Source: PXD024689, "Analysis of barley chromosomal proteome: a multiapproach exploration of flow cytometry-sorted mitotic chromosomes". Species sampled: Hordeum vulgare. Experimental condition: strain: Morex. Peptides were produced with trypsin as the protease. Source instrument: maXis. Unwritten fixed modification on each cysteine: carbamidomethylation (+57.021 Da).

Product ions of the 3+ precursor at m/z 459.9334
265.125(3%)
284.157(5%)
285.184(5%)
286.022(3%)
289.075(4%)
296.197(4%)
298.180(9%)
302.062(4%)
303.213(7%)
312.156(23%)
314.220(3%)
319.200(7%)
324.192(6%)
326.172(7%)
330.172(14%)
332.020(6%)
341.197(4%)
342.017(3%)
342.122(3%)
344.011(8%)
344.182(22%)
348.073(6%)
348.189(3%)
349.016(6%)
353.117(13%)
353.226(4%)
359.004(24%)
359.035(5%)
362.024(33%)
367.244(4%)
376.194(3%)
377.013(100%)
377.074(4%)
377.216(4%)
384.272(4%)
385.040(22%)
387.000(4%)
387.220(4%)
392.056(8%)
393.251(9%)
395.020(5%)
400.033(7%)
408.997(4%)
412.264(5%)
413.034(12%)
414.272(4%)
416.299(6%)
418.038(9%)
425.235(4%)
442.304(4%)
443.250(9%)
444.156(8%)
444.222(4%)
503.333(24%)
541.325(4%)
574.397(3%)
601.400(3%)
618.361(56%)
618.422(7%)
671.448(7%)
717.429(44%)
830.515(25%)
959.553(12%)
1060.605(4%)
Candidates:
1. AFVTELVDSLKR: near certain, 99%
Modifications: none | Bonds covered: 8 of 11 | Protein: Aldehyde dehydrogenase (LOC123447931, F2E3L5) | Location: 265-276 | Measured neutral mass: 1376.778 Da | Residues the ladder does not order: A1-V3, K11-R12
Assignments:
m/z 303.213: y2
m/z 326.172: internal TEL-H2O
m/z 344.182: internal TEL
m/z 416.299: y3
m/z 443.250: internal VTEL
m/z 503.333: y4
m/z 618.361: y5
m/z 717.429: y6
m/z 830.515: y7
m/z 959.553: y8
m/z 1060.605: y9